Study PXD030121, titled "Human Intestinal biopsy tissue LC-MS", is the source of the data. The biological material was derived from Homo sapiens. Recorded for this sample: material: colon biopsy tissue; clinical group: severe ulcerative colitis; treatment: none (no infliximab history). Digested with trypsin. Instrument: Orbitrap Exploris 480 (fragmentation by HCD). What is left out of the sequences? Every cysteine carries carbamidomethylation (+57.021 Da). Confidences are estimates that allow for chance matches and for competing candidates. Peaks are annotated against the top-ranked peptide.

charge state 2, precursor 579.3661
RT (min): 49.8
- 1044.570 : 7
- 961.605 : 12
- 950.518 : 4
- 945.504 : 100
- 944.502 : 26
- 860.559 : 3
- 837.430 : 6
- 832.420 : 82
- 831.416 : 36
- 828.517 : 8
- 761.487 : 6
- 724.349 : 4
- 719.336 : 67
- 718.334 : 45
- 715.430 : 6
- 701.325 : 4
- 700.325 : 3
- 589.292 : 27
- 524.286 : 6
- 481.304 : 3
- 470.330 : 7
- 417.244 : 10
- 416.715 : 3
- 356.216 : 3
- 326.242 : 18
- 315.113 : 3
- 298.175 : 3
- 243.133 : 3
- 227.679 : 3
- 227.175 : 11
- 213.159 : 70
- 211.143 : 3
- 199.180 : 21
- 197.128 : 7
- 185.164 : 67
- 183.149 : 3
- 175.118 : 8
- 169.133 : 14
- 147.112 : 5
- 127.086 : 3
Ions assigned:
- y1 +K, 147.112
- y4 +PII, 470.330
- y6 +YK, 761.487
- y7 +V, 860.559
- y8 +T, 961.605
- y8^2+, 481.304
- b2 +PV, 197.128
- b3 +T, 298.175
- a2, 169.133
First choice: PVTVYKPIIK - 0.60 / none of these - 0.40
Neutral mass: 1156.718 Da